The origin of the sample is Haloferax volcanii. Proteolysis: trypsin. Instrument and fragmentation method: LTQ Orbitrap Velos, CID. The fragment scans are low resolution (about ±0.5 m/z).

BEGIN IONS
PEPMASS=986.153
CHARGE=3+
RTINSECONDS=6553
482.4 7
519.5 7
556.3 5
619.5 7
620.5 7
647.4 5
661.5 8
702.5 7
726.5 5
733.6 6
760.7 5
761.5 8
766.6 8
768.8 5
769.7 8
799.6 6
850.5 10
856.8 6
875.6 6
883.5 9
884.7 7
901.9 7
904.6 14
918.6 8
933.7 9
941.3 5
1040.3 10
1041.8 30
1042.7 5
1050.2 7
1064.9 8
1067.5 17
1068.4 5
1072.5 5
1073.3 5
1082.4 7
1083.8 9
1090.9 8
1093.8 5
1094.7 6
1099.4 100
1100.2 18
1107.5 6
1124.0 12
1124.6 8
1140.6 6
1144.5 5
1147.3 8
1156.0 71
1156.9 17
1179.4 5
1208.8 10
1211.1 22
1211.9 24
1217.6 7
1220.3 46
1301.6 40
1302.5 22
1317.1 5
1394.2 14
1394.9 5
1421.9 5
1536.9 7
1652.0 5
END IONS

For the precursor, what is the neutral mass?
From (m/z − 1.00728) × 3 we get 2955.437 Da.

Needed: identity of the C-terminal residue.
Residue: arginine (R).

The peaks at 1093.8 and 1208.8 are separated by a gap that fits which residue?
The spacing of 115.0 matches aspartate (D), whose residue mass is 115.0.

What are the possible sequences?
VAGQYQIDSETLDAAADDLTIM[Oxidation]HPLPR
Conf.: near certain, 99%

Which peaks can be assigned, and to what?
y4 (482.4), y5 (619.5), y9 (1093.8), y10 (1208.8), y12 (1394.9), y13(2+) (733.6), y14 (1536.9), y14(2+) (768.8), y17(2+) (933.7), y19(2+) (1041.8), y20(2+) (1099.4), y21(2+) (1156.0), b6 (647.4), y24-18(3+) (904.6)

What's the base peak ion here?
What appears at m/z 1099.4 is y20(2+), namely the last 20 residues (DSETLDAAADDLTIMHPLPR), charge 2+.

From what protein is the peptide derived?
Aspartate carbamoyltransferase (pyrB, A0A558G866), residues 239 to 265.

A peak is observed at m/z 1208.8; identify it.
The signal at m/z 1208.8 is annotated y10: the last 10 residues (DLTIMHPLPR), charge 1+.

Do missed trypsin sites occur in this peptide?
Zero.